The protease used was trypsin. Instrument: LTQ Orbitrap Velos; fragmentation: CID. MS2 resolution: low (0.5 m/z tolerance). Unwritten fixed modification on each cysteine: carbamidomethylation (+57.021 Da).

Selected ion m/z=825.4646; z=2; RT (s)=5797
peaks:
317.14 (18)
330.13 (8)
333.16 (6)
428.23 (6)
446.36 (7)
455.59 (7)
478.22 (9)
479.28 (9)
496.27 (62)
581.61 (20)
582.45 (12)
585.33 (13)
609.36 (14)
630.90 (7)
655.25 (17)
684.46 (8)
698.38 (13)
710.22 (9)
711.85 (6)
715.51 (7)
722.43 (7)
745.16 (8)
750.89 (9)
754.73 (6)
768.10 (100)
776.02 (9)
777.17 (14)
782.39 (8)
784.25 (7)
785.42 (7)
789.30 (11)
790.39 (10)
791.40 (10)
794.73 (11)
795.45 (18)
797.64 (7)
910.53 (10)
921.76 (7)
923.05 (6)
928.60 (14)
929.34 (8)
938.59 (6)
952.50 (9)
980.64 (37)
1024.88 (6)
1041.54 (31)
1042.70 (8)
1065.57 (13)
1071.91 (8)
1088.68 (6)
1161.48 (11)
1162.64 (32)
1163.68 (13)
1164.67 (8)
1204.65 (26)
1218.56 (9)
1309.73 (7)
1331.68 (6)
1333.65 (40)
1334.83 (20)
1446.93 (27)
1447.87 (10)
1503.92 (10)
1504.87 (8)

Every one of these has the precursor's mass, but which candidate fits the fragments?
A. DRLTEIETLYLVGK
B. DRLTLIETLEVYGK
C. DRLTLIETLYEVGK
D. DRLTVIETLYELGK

D, i.e. DRLTVIETLYELGK.

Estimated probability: 90%
Fragment ions:
317.14,y3+
446.36,y4+
609.36,y5+
722.43,y6+
952.50,y8+
1065.57,y9+
1164.67,y10+
768.10,y13++
585.33,b5+
698.38,b6+
928.60,b8+
1041.54,b9+
1204.65,b10+
1333.65,b11+
1503.92,b13+
428.23,y4-H2O+
910.53,b8-H2O+
1042.70,b9+ 13C
1334.83,b11+ 13C
1504.87,b13+ 13C